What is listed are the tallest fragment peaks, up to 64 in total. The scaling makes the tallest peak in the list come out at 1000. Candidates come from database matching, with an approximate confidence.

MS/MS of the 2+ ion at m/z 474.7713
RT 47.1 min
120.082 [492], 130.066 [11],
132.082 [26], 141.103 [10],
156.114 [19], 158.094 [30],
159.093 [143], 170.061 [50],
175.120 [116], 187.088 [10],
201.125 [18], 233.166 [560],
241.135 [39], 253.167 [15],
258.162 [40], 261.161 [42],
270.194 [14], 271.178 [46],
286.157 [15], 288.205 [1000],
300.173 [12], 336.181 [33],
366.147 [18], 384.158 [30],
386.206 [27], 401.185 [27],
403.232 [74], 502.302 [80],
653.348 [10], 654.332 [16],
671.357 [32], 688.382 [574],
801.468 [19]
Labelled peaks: y2 = 288.21, y5 = 688.38, a2 = 233.17, imm(F) = 120.08, imm(W) = 159.09, y1 = 175.12, y4 = 502.30, y3 = 403.23, y2-17 = 271.18, b2 = 261.16, int WV-28 = 258.16, y5-17^2 = 336.18, y5-17 = 671.36, y1-17 = 158.09, int WVD = 401.19, y3-17 = 386.21, y6 = 801.47, int WV = 286.16, y2-18 = 270.19, int IW = 300.17
Best match: FIWVDLR
Certainty: 99%
Could also be: n/a
Mods: none
Calculated monoisotopic mass: 947.5229 Da
Precursor mass error: +5.4 ppm
Share of listed intensity explained: 93%
From protein: 1-aminocyclopropane-1-carboxylate synthase-like protein 1 (ACCS, Q96QU6)
Protein's organism: Homo sapiens
Measured neutral mass: 947.528 Da
Stretches of unproven order: none

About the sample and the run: Organism(s): Homo sapiens. Fragmentation was carried out by HCD.